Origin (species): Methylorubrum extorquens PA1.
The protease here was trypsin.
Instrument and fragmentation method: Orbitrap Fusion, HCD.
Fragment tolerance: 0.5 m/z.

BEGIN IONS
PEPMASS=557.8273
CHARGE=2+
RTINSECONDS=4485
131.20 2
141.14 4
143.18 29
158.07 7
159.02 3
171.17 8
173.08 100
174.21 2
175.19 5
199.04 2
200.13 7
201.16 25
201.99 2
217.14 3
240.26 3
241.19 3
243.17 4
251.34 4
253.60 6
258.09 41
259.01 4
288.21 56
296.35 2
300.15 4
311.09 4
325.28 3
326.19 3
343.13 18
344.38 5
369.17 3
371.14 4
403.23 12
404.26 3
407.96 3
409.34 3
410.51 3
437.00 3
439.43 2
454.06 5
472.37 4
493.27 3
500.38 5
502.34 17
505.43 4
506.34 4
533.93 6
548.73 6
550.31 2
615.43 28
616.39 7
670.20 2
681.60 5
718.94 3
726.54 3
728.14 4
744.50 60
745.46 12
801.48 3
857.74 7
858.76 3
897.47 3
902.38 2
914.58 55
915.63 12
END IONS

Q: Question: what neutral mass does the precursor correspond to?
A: 1113.640 Da, which is the difference m/z − 1.00728 multiplied by 2.

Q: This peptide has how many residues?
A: The peptide has 10 residues.

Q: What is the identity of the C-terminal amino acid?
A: Arginine, i.e. R.

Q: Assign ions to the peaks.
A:
175.19 y1 +R
288.21 y2 +L
403.23 y3 +D
502.34 y4 +V
615.43 y5 +I
744.50 y6 +E
914.58 y8 +GI
201.16 b2 +SL
258.09 b3 +G
500.38 b5 +IE
726.54 y6-18
240.26 b3-18
173.08 a2
343.13 a4
472.37 a5
404.26 y3 iso1
616.39 y5 iso1
745.46 y6 iso1
915.63 y8 iso1

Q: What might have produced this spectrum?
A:
1. SLGIEIVDLR (almost certain, 99%)

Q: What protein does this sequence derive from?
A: Protein HflC (BK022_00530, A0A1S1P5Q4), residues 163 to 172; it is shared, with other genes numbering 2.

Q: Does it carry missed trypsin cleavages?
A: It has none.